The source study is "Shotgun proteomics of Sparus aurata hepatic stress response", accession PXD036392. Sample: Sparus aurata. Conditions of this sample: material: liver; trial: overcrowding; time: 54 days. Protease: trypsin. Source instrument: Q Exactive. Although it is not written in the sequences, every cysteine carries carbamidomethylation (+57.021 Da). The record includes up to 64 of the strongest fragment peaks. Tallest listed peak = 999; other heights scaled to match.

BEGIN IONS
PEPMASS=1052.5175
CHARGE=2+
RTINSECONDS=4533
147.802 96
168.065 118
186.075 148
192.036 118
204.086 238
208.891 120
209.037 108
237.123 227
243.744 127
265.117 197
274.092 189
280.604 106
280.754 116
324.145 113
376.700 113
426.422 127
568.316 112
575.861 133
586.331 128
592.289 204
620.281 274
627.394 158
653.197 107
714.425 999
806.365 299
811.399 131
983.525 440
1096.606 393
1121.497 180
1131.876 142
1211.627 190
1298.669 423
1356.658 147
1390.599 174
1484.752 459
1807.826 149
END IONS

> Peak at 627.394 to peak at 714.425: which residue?
With a residue mass of 87.032, serine (S) matches the gap of 87.031.

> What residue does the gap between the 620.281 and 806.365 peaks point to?
Spacing 186.084 -> tryptophan (W), residue mass 186.079.

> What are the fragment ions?
627.39 → y_5
714.43 → y_6 +S
983.53 → y_9 +GPD
1096.61 → y_10 +L
1211.63 → y_11 +D
1298.67 → y_12 +S
1484.75 → y_13 +W
811.40 → y_14^2 +H
265.12 → b_2 +TY
620.28 → b_5 +FAH
806.37 → b_6 +W
1121.50 → b_9 +SDL
1390.60 → b_12 +GPD
237.12 → a_2
592.29 → a_5
324.15 → internal HW

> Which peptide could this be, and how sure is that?
TYFAHWSDLGPDSPQVRK, probability 0.99

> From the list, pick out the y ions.
y5, y6, y9, y10, y11, y12, y13 and y14.

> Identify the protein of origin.
Alpha-2 globin (Q19LH2), residues 42 to 59.